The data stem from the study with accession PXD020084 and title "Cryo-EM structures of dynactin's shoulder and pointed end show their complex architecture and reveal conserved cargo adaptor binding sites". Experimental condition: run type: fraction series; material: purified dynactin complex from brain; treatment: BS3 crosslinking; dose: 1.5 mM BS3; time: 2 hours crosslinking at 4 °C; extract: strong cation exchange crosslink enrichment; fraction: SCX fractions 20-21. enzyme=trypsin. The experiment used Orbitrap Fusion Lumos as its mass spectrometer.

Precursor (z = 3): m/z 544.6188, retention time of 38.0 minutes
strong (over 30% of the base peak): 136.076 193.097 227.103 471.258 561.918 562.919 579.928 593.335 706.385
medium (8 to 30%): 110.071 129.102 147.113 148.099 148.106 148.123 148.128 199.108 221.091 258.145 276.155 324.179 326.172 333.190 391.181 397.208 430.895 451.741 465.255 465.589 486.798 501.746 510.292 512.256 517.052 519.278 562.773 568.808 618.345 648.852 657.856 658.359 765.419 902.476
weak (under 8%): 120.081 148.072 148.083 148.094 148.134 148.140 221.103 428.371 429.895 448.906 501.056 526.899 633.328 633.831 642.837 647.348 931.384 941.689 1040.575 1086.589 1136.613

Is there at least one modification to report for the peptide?
No, none to report.

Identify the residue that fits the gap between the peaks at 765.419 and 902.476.
Subtraction gives 137.057, which matches the residue mass of histidine (H) (137.059).

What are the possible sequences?
GYPEVALHFVKDEK
Match probability: 99%

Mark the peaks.
147.113 (y1) | 276.155 (y2) | 391.181 (y3) | 519.278 (y4) | 618.345 (y5) | 765.419 (y6) | 902.476 (y7) | 451.741 (y7^2) | 1086.589 (y9) | 593.335 (y10^2) | 657.856 (y11^2) | 706.385 (y12^2) | 471.258 (y12^3) | 221.091 (b2) | 129.102 (y1-H2O) | 258.145 (y2-H2O) | 648.852 (y11-H2O^2) | 193.097 (a2) | 326.172 (int(PEV)) | 397.208 (int(PEVA)) | 510.292 (int(PEVAL)) | 647.348 (int(PEVALH)) | 110.071 (imm(H)) | 120.081 (imm(F)) | 136.076 (imm(Y)) | 658.359 (y11^2 isotope)